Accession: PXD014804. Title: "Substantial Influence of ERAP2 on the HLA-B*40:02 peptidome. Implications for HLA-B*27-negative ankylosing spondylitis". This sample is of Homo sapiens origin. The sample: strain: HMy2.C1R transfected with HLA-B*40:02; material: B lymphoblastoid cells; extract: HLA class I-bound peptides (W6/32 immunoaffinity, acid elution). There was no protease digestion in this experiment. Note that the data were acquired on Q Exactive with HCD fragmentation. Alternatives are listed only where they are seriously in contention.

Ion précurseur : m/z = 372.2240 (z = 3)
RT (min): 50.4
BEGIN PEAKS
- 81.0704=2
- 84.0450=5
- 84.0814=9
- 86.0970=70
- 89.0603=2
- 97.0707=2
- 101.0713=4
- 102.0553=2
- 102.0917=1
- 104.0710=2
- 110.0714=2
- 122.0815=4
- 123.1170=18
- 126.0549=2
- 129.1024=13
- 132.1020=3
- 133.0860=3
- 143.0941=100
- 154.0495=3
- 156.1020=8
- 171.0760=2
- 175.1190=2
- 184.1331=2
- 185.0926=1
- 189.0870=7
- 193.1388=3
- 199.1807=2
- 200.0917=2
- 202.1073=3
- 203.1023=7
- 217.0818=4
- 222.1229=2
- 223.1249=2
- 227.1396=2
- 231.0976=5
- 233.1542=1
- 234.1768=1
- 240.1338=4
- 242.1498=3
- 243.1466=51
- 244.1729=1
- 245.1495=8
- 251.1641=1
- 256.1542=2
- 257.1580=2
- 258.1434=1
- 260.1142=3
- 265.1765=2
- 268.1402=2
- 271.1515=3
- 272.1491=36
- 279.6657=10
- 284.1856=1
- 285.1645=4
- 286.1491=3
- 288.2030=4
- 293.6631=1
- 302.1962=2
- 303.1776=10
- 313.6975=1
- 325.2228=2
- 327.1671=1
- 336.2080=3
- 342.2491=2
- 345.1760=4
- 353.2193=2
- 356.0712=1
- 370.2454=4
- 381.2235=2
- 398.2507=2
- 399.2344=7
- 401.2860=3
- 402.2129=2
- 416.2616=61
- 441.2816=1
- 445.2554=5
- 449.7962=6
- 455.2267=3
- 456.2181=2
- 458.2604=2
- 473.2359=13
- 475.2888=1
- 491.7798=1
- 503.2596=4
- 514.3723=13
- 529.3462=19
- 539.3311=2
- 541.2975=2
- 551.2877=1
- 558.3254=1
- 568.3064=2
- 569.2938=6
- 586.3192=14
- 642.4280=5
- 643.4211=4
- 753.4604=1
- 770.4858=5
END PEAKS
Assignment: SEKQLIQRL
Confidence in the match: 99%
Modifications: none | Chemical formula: C48H87N15O15 | Calculated mass: 1113.6506 Da | Intensity explained: 40% | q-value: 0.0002 | Taxon: Homo sapiens | Measured neutral mass: 1113.650 Da
Fragment ions:
84.0450	E-H2O immonium
84.0814	K-NH3 immonium
86.0970	L/I immonium
101.0713	Q immonium
102.0553	E immonium
132.1020	y1
189.0870	a2
217.0818	b2
265.1765	y4++
288.2030	y2
293.6631	b5++
327.1671	b3-H2O
345.1760	b3
370.2454	int. KQL
398.2507	y3-H2O
399.2344	y3-NH3
416.2616	y3
441.2816	y7-NH3++
449.7962	y7++
455.2267	b4-H2O
473.2359	b4
529.3462	y4
558.3254	a5
568.3064	b5-H2O
569.2938	b5-NH3
586.3192	b5
642.4280	y5
753.4604	y6-NH3
770.4858	y6